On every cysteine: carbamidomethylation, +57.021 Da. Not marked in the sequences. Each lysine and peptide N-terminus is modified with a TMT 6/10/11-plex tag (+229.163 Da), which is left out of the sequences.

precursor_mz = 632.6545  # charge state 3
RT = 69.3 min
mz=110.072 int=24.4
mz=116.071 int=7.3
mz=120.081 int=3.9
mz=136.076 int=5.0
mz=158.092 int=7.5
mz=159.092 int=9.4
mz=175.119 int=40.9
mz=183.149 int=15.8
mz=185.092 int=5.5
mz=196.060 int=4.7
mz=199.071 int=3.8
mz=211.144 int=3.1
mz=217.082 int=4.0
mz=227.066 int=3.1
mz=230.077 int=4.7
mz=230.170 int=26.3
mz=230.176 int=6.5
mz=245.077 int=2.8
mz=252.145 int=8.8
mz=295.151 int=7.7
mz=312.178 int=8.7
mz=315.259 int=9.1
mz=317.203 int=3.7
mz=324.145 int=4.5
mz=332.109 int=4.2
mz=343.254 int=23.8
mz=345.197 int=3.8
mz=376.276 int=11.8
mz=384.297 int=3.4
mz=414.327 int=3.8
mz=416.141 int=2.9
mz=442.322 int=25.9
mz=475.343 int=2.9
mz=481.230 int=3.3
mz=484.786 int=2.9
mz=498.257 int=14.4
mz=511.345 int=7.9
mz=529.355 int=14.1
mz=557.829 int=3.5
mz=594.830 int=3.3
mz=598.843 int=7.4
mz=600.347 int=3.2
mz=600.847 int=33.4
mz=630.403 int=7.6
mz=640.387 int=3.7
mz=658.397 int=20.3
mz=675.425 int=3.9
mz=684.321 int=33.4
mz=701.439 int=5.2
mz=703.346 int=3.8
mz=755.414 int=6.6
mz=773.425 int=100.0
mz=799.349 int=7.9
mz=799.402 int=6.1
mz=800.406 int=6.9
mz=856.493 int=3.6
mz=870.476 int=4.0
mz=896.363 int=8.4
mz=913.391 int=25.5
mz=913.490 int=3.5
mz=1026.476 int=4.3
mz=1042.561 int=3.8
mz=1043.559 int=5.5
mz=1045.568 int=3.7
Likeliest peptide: LVSEDPINDGEWHR (confidence 99%)
PTMs: only the fixed ones
Calculated monoisotopic mass: 1894.9376 Da
Precursor error: +2.1 ppm
Intensity explained: 75%
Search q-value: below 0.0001
Precursor neutral mass: 1894.942 Da
Marked peaks: {"imm. H": 110.072, "y(1)-NH3": 158.092, "imm. W": 159.092, "y(1)": 175.119, "int(PI-CO)": 183.149, "int(SE-H2O)": 199.071, "int(PI)": 211.144, "int(SE)": 217.082, "int(ED-H2O)": 227.066, "int(ND)": 230.077, "intact tag": 230.170, "int(ED)": 245.077, "y(2)-NH3": 295.151, "y(2)": 312.178, "a(1)": 315.259, "int(WH)": 324.145, "int(SED)": 332.109, "b(1)": 343.254, "a(2)": 414.327, "int(NDGE)": 416.141, "b(2)": 442.322, "y(3)-NH3": 481.230, "y(3)": 498.257, "b(3)-H2O": 511.345, "b(3)": 529.355, "a(4)": 630.403, "b(4)-H2O": 640.387, "b(4)": 658.397, "y(5)": 684.321, "b(5)-H2O": 755.414, "b(5)": 773.425, "y(6)": 799.349, "b(6)": 870.476, "y(7)-NH3": 896.363, "y(7)": 913.391, "y(8)": 1026.476}

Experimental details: Taxon: Homo sapiens. Sample conditions: run type: fraction series; material: cells; fraction: 2. Protease used: trypsin. Mass spectrometer Q Exactive HF, fragmentation HCD.